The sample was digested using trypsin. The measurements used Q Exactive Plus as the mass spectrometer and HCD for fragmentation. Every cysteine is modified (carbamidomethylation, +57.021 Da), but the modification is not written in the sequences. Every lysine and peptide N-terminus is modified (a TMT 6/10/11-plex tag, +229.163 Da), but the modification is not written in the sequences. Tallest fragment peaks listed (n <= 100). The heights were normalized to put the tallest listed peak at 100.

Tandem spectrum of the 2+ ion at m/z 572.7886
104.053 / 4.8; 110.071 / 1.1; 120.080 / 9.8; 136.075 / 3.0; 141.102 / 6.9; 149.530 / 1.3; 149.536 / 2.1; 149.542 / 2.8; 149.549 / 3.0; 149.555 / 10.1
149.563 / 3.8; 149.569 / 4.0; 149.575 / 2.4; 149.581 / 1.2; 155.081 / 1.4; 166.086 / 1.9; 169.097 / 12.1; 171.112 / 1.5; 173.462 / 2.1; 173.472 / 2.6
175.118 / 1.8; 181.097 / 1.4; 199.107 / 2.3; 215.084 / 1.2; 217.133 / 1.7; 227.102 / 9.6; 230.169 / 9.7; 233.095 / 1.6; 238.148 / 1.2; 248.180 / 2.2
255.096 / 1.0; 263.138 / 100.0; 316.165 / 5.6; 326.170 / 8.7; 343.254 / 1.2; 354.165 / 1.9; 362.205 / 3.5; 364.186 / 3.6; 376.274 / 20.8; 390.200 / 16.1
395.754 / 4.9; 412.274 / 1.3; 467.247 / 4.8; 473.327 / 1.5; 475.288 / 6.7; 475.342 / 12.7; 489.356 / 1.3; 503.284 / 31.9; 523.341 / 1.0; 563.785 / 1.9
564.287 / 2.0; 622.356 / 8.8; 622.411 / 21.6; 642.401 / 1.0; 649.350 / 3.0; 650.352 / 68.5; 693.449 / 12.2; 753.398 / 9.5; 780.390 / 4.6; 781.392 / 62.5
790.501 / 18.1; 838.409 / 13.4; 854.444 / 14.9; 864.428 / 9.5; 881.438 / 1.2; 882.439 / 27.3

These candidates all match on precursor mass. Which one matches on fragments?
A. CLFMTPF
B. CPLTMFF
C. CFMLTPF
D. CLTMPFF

Choice A, CLFMTPF. Matched b and y ions stand at 8 for A, 2 for B, 6 for C and 3 for D.

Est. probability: 0.98
Peak identities: immonium M at 104.05, immonium F at 120.08, y(1) at 166.09, internal TP-CO at 171.11, internal TP-H2O at 181.10, internal TP at 199.11, internal MT-H2O at 215.08, intact tag at 230.17, internal MT at 233.10, y(2) at 263.14, a(1) at 362.21, y(3) at 364.19, b(1) at 390.20, a(2) at 475.29, b(2) at 503.28, parent-H2O^2 at 563.79, parent-H2O^2 13C at 564.29, a(3) at 622.36, b(3) at 650.35, a(4) at 753.40, b(4) at 781.39, a(5) at 854.44, b(5)-H2O at 864.43, b(5) at 882.44